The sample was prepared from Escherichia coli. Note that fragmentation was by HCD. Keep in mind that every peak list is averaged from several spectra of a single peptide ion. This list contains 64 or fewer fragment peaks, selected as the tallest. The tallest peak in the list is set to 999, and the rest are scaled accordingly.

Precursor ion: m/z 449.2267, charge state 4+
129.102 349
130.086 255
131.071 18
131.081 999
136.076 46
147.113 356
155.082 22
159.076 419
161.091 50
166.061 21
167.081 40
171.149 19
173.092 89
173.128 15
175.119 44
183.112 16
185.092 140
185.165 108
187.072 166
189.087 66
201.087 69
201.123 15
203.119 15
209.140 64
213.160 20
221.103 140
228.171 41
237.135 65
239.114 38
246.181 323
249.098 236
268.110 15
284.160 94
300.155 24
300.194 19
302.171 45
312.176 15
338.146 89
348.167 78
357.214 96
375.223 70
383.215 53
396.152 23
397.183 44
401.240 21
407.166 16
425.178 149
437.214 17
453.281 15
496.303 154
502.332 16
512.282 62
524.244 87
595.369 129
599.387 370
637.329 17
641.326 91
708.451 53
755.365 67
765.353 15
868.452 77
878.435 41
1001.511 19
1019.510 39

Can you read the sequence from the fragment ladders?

Taking the precursor at m/z 449.2267 with its charge of 4+, we get a neutral mass of 1792.878 Da.

With water plus a proton (19.018) as the starting point, the y ladder from the C-terminus reads:
y1 147.113: +128.095 = K
y2 246.181: +99.068 = V
y3 375.223: +129.042 = E
y4 512.282: +137.059 = H
y5 641.326: +129.044 = E
y6 755.365: +114.039 = N
y7 868.452: +113.087 = L/I
Spacing between the final y ion and MH+: 925.43 = an unresolved gap

Beginning at a proton (1.007), read the b ions from the N-terminus:
b2 159.076: +158.069 = a gap, perhaps A + S, or G + T
b4 425.178: +266.102 = a gap, perhaps E + H
b5 524.244: +99.066 = V
b6 637.329: +113.085 = L/I

Joining the ladders at b 637.329 and y 868.452: 289.11 = an unresolved gap

Sequence with mass gaps: {158.069}{266.102}VL{289.11}LNEHEVK. Mass does not tell L from I, so L stands for either.

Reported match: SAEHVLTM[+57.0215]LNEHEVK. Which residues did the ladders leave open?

SA accounts for the 158.069 gap (calc. 158.069).
EH accounts for the 266.102 gap (calc. 266.102).
TM[+57.0215] accounts for the 289.11 gap (calc. 289.110).
Total: 1792.878 Da calculated, 1792.878 Da from the precursor.

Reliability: 0.99
Ion assignments: 129.102 = y(1)-H2O | 130.086 = y(1)-NH3 | 131.081 = a(2) | 147.113 = y(1) | 159.076 = b(2) | 173.092 = int. AE-CO | 185.165 = int. VL-CO | 201.087 = int. AE | 209.140 = int. HV-CO | 213.160 = int. VL | 228.171 = y(2)-H2O | 237.135 = int. HV | 246.181 = y(2) | 338.146 = int. AEH | 357.214 = y(3)-H2O | 375.223 = y(3) | 396.152 = int. EHE | 397.183 = a(4) | 407.166 = b(4)-H2O | 425.178 = b(4) | 437.214 = int. AEHV | 512.282 = y(4) | 524.244 = b(5) | 637.329 = b(6) | 641.326 = y(5) | 755.365 = y(6) | 868.452 = y(7)